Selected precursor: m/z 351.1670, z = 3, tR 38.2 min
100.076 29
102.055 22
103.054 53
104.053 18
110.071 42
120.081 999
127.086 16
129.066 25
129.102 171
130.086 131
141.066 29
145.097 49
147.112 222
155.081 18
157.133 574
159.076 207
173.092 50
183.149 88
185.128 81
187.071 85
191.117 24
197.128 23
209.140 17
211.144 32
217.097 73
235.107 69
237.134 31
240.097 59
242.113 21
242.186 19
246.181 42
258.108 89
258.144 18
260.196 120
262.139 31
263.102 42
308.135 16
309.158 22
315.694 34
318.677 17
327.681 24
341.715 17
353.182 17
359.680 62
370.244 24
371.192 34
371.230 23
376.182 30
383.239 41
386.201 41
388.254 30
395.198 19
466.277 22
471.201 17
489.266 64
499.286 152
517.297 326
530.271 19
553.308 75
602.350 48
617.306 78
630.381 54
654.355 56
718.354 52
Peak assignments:
104.053  imm. M
110.071  imm. H
120.081  imm. F
129.102  y1-H2O
130.086  y1-NH3
147.112  y1
235.107  a2
246.181  y2
263.102  b2
309.158  y5++
327.681  y6-CH4SO++
359.680  y6++
383.239  y3
395.198  y7++
466.277  y4-CH4SO
471.201  internal SM(ox)HV
530.271  y4
553.308  y5-CH4SO
617.306  y5
654.355  y6-CH4SO
718.354  y6
Peptide call: FDATSM(ox)HVK 99%
Molecular formula: C45H70N12O15S | Precursor mass error: -1.2 ppm | Cleavages seen: 7 of 8 | Protein match: Villin-1 (VIL1, P09327) | Position in protein: 375-383

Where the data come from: This one is from Homo sapiens. Sample details: material: colorectal tissue, microdissected cells (FFPE); clinical group: adenoma. Proteins were cut into peptides with trypsin. Peptide fragmentation: HCD.